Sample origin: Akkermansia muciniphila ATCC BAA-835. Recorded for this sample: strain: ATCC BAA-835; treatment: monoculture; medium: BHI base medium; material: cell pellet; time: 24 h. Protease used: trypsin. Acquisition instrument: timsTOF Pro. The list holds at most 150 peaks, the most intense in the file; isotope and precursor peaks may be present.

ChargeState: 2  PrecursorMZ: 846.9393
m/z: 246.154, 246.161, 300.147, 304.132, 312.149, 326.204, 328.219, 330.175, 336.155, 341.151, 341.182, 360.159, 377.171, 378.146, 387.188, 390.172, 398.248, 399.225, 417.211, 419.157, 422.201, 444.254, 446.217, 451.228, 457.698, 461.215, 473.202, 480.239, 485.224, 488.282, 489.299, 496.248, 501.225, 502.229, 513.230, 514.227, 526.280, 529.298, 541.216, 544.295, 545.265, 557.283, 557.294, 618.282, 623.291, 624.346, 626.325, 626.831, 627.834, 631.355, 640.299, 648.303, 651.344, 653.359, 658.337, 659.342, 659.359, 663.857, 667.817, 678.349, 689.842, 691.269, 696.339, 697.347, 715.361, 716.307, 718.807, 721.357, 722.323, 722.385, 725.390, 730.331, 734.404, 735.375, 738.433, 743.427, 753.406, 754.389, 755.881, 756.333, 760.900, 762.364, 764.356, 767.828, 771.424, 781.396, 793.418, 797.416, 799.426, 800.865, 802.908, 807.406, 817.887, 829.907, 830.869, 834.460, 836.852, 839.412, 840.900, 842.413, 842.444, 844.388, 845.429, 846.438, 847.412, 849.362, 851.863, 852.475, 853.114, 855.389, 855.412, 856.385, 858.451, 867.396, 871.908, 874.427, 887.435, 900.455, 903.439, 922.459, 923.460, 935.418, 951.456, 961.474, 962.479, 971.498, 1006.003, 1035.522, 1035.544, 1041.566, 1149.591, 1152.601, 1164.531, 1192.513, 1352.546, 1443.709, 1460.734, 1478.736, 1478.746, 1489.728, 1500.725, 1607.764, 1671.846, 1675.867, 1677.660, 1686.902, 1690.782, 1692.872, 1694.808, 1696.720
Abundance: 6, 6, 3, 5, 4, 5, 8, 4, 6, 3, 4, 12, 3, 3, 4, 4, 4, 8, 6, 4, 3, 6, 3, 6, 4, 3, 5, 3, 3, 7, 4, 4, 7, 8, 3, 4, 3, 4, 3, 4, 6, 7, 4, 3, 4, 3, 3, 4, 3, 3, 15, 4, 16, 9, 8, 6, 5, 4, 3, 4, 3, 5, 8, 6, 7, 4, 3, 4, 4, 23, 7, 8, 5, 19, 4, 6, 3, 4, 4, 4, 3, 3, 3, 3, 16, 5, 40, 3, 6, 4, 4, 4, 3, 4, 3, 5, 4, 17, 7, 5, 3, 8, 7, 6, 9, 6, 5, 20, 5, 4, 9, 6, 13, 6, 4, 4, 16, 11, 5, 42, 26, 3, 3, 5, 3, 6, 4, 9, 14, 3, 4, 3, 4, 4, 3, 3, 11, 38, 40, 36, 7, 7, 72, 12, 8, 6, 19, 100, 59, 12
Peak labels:
mz,ion
246.154,y2+
488.282,y4+
651.344,y5+
722.385,y6+
793.418,y7+
922.459,y8+
1035.544,y9+
1149.591,y10+
1478.746,y13+
328.219,b3+
544.295,b5+
658.337,b6+
771.424,b7+
900.455,b8+
971.498,b9+
1460.734,y13-H2O+
526.280,b5-H2O+
753.406,b7-H2O+
754.389,b7-NH3+
743.427,a7+
1692.872,precursor+
659.342,b6+ isotope
923.460,y8+ isotope
Candidate sequences:
- TILDTNLEAAYEIAR: 99%
Modifications: none
Mass error: -5.3 ppm
Share of listed intensity explained: 31%
Bonds covered: 10 of 14
Taxon: Akkermansia muciniphila